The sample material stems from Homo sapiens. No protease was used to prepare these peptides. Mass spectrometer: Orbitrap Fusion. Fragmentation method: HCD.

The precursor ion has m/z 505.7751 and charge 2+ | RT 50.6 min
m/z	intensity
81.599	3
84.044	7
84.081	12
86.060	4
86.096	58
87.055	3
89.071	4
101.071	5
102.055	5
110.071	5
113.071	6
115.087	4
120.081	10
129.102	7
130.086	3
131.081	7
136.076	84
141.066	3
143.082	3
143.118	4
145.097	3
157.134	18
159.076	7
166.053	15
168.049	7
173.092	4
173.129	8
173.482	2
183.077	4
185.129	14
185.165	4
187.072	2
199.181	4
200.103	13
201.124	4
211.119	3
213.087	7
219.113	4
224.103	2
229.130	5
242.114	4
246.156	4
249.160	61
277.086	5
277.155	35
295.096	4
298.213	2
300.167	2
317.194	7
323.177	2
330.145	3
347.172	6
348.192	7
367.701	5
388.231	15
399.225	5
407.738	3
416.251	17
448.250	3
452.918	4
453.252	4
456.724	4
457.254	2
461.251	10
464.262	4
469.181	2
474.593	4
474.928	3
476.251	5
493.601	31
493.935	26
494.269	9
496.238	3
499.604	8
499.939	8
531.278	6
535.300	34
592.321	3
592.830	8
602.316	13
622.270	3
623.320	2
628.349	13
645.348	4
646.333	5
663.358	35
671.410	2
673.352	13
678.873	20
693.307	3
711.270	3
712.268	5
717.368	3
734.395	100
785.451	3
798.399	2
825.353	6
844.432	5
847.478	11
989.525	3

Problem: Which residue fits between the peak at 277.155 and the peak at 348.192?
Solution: Peak-to-peak difference 71.037; matches alanine (A), residue mass 71.037.

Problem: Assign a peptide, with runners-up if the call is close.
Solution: YLAQFAARA (firm, 99%)

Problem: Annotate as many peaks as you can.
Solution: immonium Q-NH3 at 84.044, immonium L/I at 86.096, immonium Q at 101.071, int. AA-CO at 115.087, immonium F at 120.081, immonium Y at 136.076, int. AA at 143.082, int. LA-CO at 157.134, int. LA at 185.129, int. AQ at 200.103, int. FA at 219.113, y2-NH3 at 229.130, y2 at 246.156, a2 at 249.160, b2 at 277.155, y3-NH3 at 300.167, y3 at 317.194, int. AQF at 347.172, b3 at 348.192, y7++ at 367.701, y4 at 388.231, b8++ at 461.251, b4 at 476.251, y5 at 535.300, b5 at 623.320, y6-NH3 at 646.333, y6 at 663.358, y7-NH3 at 717.368, y7 at 734.395, y8 at 847.478